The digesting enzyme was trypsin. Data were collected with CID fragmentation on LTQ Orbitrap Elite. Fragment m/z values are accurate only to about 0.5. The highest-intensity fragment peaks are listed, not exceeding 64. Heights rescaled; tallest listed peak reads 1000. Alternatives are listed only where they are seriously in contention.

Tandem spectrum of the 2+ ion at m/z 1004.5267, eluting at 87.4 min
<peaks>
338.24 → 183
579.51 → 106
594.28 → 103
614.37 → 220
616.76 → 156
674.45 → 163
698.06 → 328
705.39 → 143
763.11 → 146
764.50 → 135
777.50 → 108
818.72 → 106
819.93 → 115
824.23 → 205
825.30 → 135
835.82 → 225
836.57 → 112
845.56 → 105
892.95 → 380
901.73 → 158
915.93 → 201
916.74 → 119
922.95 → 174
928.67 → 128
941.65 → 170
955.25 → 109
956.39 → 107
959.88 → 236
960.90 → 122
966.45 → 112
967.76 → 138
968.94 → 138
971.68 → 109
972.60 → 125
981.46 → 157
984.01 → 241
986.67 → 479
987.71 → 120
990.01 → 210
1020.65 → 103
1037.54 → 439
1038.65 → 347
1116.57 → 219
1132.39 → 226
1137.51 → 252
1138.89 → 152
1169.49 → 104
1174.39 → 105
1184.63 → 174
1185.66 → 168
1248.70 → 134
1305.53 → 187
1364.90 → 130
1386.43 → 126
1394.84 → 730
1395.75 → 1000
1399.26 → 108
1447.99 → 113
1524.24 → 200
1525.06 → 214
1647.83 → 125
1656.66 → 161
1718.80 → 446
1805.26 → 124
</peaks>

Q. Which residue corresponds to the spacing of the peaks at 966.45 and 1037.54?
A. The gap comes to 71.09. The residue that fits is alanine (A), residue mass 71.04.

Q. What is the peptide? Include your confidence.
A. (pyro)-QILFEPLFAEYIQAASGK (99%)

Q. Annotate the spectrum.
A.
- 338.24: b3
- 614.37: b5
- 674.45: y7
- 698.06: y13 2+
- 892.95: y16 2+
- 966.45: y9
- 971.68: b8
- 1037.54: y10
- 1038.65: y10 isotope
- 1184.63: y11
- 1394.84: y13